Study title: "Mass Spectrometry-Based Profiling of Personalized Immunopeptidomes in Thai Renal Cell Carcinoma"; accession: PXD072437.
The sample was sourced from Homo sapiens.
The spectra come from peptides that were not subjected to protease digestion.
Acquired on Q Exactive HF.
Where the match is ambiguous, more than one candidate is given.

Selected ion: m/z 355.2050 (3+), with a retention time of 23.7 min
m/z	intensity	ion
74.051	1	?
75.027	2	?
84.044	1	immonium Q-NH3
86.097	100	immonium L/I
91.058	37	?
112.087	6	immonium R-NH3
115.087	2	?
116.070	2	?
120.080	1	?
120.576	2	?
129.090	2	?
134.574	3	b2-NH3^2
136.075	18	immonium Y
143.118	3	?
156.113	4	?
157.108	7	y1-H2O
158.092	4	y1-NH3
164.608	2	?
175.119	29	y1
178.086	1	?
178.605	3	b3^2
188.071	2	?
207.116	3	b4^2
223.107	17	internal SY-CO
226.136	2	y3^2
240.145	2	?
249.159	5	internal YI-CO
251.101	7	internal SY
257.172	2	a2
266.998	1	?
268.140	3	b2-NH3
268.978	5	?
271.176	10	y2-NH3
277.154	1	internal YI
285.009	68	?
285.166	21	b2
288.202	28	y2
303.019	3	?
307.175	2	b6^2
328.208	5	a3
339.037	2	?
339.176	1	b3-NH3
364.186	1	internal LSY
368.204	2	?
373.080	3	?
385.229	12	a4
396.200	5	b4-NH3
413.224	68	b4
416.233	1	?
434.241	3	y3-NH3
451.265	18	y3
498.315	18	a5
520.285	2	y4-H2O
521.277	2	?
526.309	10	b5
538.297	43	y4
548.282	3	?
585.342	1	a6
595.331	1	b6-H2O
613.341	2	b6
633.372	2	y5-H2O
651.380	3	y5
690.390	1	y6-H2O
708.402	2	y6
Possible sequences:
1) RQAGLSYIR [99%]
Chemical formula: C46H78N16O13
Theoretical neutral mass: 1062.5934 Da
Mass error: -0.2 ppm
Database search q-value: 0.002
Observed mass: 1062.593 Da